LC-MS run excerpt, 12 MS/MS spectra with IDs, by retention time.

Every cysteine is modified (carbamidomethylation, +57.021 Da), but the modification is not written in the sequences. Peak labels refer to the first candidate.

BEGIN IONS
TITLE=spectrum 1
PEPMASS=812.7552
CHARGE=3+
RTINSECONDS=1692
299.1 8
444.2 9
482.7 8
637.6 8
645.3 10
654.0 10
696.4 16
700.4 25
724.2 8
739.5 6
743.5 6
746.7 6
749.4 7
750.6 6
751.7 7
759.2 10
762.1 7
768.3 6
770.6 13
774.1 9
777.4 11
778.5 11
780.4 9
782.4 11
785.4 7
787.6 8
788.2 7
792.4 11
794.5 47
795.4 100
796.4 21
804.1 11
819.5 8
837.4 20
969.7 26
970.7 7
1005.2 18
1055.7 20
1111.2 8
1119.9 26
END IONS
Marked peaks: 299.1: a4; 700.4: y6; 819.5: y7-H2O; 837.4: y7; 969.7: y18++; 1005.2: y19++; 1055.7: y20++; 1119.9: y22++
Likeliest peptide: VVGATAGSDGKLESITLHTTGHER
Match confidence: 90%
Other candidates: none
Monoisotopic mass: 2435.2405 Da | Mass error: +1.4 ppm

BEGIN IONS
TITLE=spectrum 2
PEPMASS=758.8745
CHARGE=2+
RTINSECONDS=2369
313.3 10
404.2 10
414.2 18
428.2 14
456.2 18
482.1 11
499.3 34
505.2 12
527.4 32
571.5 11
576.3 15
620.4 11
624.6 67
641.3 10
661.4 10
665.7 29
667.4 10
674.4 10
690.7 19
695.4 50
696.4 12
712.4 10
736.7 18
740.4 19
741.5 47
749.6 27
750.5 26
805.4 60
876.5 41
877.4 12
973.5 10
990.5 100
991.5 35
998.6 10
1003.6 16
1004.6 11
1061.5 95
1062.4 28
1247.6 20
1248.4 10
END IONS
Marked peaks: 404.2: y4; 428.2: a4; 456.2: b4; 499.3: a5; 505.2: y5; 527.4: b5; 576.3: y6; 624.6: y12++; 641.3: b6; 695.4: b7-NH3; 696.4: b7-NH3 isotope; 712.4: b7; 805.4: y8; 876.5: y9; 877.4: y9 isotope; 973.5: y10-NH3; 990.5: y10; 991.5: y10 isotope; 1061.5: y11; 1062.4: y11 isotope; 1247.6: y12; 1248.4: y12 isotope
Likeliest peptide: LGVWANADNATDAAK
Match confidence: 99%
Other candidates: none
Monoisotopic mass: 1515.7318 Da | Mass error: +1.8 ppm

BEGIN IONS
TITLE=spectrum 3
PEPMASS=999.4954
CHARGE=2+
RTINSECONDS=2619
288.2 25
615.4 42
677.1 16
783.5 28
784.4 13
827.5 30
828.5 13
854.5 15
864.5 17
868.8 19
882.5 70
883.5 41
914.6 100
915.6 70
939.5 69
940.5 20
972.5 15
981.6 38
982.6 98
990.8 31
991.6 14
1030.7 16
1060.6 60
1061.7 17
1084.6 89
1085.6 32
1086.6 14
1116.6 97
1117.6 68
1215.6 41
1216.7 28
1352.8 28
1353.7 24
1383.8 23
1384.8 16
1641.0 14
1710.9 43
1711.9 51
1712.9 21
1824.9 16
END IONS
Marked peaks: 288.2: y2; 615.4: y5; 677.1: y12++; 783.5: b8; 784.4: b8 isotope; 827.5: y7; 828.5: y7 isotope; 854.5: a9; 864.5: b9-H2O; 882.5: b9; 883.5: b9 isotope; 914.6: y8; 915.6: y8 isotope; 990.8: p-H2O++; 1084.6: b11; 1085.6: b11 isotope; 1116.6: y10; 1117.6: y10 isotope; 1215.6: y11; 1216.7: y11 isotope; 1352.8: y12; 1353.7: y12 isotope; 1383.8: b14; 1384.8: b14 isotope; 1710.9: b17; 1711.9: b17 isotope
Likeliest peptide: GTTVSAEHVSDSPDVLDLR
Match confidence: 90%
Other candidates: none
Monoisotopic mass: 1996.9702 Da | Mass error: +3.0 ppm

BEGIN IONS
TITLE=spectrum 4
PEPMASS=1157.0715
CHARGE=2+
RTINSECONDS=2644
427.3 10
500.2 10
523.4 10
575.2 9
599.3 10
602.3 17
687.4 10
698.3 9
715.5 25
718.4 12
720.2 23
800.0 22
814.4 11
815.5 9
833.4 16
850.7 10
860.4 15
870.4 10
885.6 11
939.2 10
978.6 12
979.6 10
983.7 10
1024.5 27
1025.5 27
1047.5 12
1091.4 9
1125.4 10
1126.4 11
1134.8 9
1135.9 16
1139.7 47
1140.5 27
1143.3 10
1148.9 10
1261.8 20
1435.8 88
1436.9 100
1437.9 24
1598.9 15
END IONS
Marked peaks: 427.3: y3; 599.3: y5; 602.3: b5; 687.4: a6; 715.5: b6; 718.4: y13++; 800.0: y14++; 814.4: y7; 860.4: b7-H2O; 1024.5: y9; 1435.8: y13; 1598.9: y14
Likeliest peptide: GYAYFLYPADKPISQTAHDR
Match confidence: 90%
Other candidates: none
Monoisotopic mass: 2312.1226 Da | Mass error: +2.5 ppm

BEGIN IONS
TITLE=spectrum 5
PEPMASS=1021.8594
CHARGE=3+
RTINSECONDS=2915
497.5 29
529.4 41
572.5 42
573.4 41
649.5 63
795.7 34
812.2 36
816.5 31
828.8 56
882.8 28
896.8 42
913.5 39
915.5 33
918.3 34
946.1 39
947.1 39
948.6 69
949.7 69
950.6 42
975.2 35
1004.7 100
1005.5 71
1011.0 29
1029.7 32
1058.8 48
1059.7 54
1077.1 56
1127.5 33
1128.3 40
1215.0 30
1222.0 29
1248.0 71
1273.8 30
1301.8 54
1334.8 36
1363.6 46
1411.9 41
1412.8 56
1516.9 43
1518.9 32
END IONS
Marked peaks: 497.5: b5; 572.5: y4; 882.8: b15++; 913.5: y7; 948.6: b8; 1058.8: y18++; 1127.5: y19++; 1273.8: b11; 1411.9: y24++; 1516.9: y13
Likeliest peptide: KLVGVQWHPEVHHSESGQDVLEHFLR
Match confidence: 90%
Other candidates: none
Monoisotopic mass: 3062.5475 Da | Mass error: +2.9 ppm

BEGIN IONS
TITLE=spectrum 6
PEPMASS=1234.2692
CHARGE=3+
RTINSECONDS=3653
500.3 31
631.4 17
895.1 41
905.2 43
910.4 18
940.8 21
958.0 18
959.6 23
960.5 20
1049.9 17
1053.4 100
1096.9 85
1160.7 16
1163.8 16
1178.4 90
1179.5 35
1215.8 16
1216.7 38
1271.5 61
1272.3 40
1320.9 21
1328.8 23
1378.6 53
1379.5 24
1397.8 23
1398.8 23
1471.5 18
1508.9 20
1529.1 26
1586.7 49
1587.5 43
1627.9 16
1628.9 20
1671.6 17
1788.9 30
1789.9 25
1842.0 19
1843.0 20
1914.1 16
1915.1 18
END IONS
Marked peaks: 905.2: y18++; 940.8: y19++; 1053.4: y21++; 1096.9: y22++; 1160.7: b11; 1178.4: y23++; 1215.8: y11; 1271.5: y25++; 1320.9: y26++; 1378.6: y27++; 1471.5: y29++; 1529.1: y30++; 1586.7: y31++; 1671.6: y33++
Likeliest peptide: EVMGIDDSVDVSVYSPQAPLGGAVVGHHTGETVSYK
Match confidence: 90%
Other candidates: none
Monoisotopic mass: 3699.7727 Da | Mass error: +3.5 ppm

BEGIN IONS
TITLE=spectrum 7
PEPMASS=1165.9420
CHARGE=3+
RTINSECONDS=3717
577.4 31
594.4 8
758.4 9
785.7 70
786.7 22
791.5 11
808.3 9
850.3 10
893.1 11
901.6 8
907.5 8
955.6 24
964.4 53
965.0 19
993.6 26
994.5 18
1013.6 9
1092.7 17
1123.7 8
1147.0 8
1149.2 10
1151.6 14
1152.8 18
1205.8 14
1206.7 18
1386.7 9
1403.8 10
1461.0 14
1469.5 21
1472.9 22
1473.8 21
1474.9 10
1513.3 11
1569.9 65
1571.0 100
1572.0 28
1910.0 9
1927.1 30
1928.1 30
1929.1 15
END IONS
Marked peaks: 577.4: y5; 785.7: y15++; 791.5: y7; 901.6: b10; 964.4: b20++; 993.6: y9; 994.5: y9 isotope; 1092.7: y10; 1123.7: a12; 1151.6: b12; 1205.8: y11; 1469.5: y29++; 1472.9: y14; 1473.8: y14 isotope; 1569.9: y15; 1910.0: b20-NH3; 1927.1: b20; 1928.1: b20 isotope
Likeliest peptide: ELASASGADVIHPHGALATQPPGLLVSDVDSTLTR
Match confidence: 90%
Other candidates: none
Monoisotopic mass: 3494.8005 Da | Mass error: +1.0 ppm

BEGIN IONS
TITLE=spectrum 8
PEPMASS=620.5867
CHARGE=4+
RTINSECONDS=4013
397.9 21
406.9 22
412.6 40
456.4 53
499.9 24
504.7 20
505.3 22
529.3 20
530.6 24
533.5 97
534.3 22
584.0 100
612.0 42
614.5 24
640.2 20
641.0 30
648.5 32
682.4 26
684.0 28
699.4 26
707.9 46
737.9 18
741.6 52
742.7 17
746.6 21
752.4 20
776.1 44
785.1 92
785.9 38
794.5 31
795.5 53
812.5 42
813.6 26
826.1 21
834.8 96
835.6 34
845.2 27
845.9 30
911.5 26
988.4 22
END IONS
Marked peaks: 456.4: y14+++ or b9++; 499.9: b10++; 529.3: y5; 533.5: y11++; 584.0: y12++; 640.2: y13++; 648.5: b13-H2O++; 682.4: b7-NH3; 684.0: y14++; 699.4: b7; 707.9: b14++; 741.6: y15++; 785.1: y16++; 794.5: b8-H2O; 812.5: b8; 813.6: b8 isotope; 834.8: y17++; 911.5: b9
Likeliest peptide: LINAAESIVSDSLTGLASAHPGSIR
Match confidence: 99%
Other candidates: none
Monoisotopic mass: 2478.3078 Da | Mass error: +4.0 ppm

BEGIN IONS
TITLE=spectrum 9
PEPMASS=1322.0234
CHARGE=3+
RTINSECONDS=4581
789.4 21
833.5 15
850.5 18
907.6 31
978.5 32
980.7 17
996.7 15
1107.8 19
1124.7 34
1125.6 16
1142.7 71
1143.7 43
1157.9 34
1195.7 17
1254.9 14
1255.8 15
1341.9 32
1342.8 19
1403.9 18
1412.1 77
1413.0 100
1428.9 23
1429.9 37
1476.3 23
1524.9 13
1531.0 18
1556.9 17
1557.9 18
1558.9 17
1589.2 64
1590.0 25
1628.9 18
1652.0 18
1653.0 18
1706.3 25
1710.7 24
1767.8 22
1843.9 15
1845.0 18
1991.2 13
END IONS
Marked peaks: 789.4: b7; 833.5: y8-NH3; 850.5: y8; 907.6: y9; 978.5: y10; 996.7: b9-H2O; 1107.8: y11; 1124.7: b11-H2O; 1142.7: b11; 1143.7: b11 isotope; 1195.7: b23-H2O++; 1254.9: y12; 1341.9: y13; 1342.8: y13 isotope; 1412.1: y27++; 1428.9: y14; 1531.0: y30-H2O++; 1556.9: y15; 1557.9: b30++; 1652.0: b16; 1653.0: b16 isotope; 1767.8: y34++
Likeliest peptide: FAIVDDQPQGAPGNLKPLIFNTAQSSFEAGYLAAALTK
Match confidence: 90%
Other candidates: none
Monoisotopic mass: 3963.0418 Da | Mass error: +1.7 ppm

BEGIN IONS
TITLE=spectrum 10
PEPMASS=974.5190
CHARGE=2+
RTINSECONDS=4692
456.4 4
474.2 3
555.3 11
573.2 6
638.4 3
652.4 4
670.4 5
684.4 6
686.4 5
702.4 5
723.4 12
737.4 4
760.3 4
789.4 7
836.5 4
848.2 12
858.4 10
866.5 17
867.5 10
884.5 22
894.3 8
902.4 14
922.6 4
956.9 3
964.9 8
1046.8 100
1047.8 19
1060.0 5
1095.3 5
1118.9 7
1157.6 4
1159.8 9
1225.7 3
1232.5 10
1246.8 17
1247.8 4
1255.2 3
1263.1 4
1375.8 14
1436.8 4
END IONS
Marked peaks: 456.4: b5-H2O; 474.2: b5; 555.3: b6-H2O; 573.2: b6; 652.4: y6; 684.4: b7-H2O; 702.4: b7; 723.4: y7; 789.4: b8; 836.5: y8; 884.5: b9-H2O; 902.4: b9; 1046.8: y10; 1047.8: y10 isotope; 1159.8: y11; 1225.7: b12; 1246.8: y12; 1247.8: y12 isotope; 1375.8: y13
Likeliest peptide: DVTGTVESIPLIASSIMSK
Match confidence: 99%
Other candidates: none
Monoisotopic mass: 1947.0234 Da | Mass error: +0.0 ppm

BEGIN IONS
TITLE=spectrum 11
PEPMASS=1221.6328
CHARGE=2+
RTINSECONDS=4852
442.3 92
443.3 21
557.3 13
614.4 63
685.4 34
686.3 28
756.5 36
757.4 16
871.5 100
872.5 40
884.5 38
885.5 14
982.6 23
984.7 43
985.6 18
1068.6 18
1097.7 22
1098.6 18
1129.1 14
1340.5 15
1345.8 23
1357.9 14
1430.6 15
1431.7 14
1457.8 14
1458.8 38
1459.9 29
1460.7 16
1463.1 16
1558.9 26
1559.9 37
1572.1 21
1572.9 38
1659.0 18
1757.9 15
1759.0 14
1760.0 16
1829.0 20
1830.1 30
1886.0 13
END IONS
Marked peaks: 442.3: y4; 443.3: y4 isotope; 557.3: y5; 614.4: y6; 685.4: y7; 756.5: y8; 871.5: y9; 872.5: y9 isotope; 884.5: b9; 885.5: b9 isotope; 984.7: y10; 985.6: b10; 1068.6: b11-H2O; 1097.7: y11; 1098.6: y11 isotope; 1345.8: b13; 1457.8: y14; 1458.8: b14; 1459.9: b14 isotope; 1558.9: y15; 1757.9: b17; 1759.0: b17 isotope; 1829.0: b18; 1886.0: b19
Likeliest peptide: TEVAAEALVTTMQILDAAGDPLGR
Match confidence: 90%
Other candidates: none
Monoisotopic mass: 2441.2472 Da | Mass error: +1.6 ppm

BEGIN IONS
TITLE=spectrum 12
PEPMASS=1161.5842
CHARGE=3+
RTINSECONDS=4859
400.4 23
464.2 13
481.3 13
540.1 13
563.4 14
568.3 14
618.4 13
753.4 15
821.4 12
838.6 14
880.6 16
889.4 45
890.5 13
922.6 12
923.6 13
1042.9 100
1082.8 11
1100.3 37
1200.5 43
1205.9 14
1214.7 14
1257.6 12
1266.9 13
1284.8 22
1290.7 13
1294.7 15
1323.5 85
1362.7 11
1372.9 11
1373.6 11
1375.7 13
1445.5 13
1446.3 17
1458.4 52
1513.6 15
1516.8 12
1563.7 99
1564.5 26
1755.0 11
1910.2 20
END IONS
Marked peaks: 568.3: b5; 838.6: b8; 889.4: y7; 890.5: y7 isotope; 1042.9: y29+++; 1100.3: y20++; 1284.8: b12; 1294.7: y23++; 1323.5: y24++; 1372.9: y25++; 1458.4: y27++ or y12; 1563.7: y29++
Likeliest peptide: DLEPIGNVGYLIGEGLGTILYHPGDELDEMPR
Match confidence: 90%
Other candidates: none
Monoisotopic mass: 3481.7075 Da | Mass error: +6.7 ppm

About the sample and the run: Taxon: Cutibacterium granulosum DSM 20700. The proteins underwent trypsin digestion. Instrument and fragmentation method: Orbitrap Fusion Lumos, CID. Low-resolution MS/MS; allow 0.5 m/z on fragment masses.